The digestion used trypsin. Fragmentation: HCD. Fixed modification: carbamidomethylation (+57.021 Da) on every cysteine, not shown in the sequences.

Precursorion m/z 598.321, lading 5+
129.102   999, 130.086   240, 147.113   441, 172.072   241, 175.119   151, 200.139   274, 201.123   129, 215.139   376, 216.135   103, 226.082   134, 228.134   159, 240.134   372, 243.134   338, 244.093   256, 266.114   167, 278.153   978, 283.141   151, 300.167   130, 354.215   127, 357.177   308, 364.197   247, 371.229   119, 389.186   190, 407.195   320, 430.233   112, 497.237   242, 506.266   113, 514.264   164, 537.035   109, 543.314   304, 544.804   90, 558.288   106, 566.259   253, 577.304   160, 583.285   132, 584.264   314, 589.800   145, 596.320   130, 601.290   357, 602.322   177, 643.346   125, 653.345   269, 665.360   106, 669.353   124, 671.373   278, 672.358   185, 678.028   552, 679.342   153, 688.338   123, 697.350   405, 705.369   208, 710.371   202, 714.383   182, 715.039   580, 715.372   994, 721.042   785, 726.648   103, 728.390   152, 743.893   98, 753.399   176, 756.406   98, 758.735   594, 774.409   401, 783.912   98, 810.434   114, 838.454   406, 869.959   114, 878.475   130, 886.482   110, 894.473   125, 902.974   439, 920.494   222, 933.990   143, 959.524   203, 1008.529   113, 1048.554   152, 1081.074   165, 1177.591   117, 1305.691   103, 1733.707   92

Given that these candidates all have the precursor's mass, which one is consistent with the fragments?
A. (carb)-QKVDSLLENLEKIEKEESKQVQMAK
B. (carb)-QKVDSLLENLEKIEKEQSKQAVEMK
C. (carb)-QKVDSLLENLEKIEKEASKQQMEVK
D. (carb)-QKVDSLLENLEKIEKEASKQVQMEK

B fits best. Matches (b and y ions) = 19 for A, 25 for B, 20 for C and 20 for D.

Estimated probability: 0.99
Annotated peaks:
129.102	y1-H2O
130.086	y1-NH3
147.113	y1
172.072	b1
200.139	NL-CO internal
201.123	SL internal
215.139	LE-CO internal
216.135	SK internal
226.082	EN-H2O internal
228.134	NL internal
243.134	LE internal
244.093	EN internal
278.153	y2
283.141	b2-NH3
300.167	b2
357.177	LEN internal
371.229	LEK internal
389.186	y3-H2O
407.195	y3
430.233	KVDS internal
497.237	b4-NH3
506.266	y4
514.264	b4
577.304	y5
583.285	b5-H2O
584.264	b5-NH3
601.290	b5
602.322	y15+++
653.345	y11++
678.028	y17+++
688.338	y6-NH3
697.350	b6-NH3
705.369	y6
714.383	b6
721.042	y18+++
758.735	y19+++
774.409	y13++
810.434	b7-NH3
838.454	y14++
894.473	y15-NH3++
902.974	y15++
920.494	y8
959.524	y16++
1048.554	y9
1081.074	y18++
1177.591	y10
1305.691	y11